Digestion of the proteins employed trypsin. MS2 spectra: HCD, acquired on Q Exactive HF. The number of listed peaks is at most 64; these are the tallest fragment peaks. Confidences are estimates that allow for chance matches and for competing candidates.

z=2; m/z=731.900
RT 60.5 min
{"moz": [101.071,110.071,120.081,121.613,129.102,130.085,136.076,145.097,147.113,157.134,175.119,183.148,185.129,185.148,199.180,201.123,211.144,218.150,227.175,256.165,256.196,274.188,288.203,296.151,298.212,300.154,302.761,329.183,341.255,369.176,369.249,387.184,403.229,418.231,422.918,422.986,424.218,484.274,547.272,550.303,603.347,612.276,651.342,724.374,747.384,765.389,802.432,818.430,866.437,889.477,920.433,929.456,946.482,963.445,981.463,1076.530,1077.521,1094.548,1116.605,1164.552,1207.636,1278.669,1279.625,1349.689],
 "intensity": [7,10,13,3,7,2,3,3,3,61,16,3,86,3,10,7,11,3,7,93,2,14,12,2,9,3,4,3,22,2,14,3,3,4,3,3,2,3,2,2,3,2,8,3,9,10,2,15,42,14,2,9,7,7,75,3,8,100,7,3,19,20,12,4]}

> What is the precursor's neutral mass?
Neutral mass: 1461.785 Da; formula: (m/z − 1.00728) × 2.

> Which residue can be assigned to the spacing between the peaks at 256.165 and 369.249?
With a residue mass of 113.084, leucine or isoleucine (L/I) matches the gap of 113.084.

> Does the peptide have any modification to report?
Nope.

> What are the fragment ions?
175.119: y(1), 274.188: y(2), 403.229: y(3), 550.303: y(4), 651.342: y(5), 765.389: y(6), 866.437: y(7), 981.463: y(8), 1094.548: y(9), 1207.636: y(10), 1278.669: y(11), 185.129: b(2), 256.165: b(3), 369.249: b(4), 747.384: y(6)-18, 963.445: y(8)-18, 1076.530: y(9)-18, 1077.521: y(9)-17, 157.134: a(2), 341.255: a(4), 199.180: internal IL-28, 227.175: internal IL, 298.212: internal AIL, 120.081: immonium F

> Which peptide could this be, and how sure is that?
IAAILDTNTFEVR (confidence 0.99)
Probably mixed in: ALDSMQASLEAEAK, charge 2, m/z 732.35; its peaks: 147.113: y(1), 218.150: y(2), 300.154: b(3), 418.231: y(4), 547.272: y(5), 818.430: y(8), 946.482: y(9), 1164.552: y(11)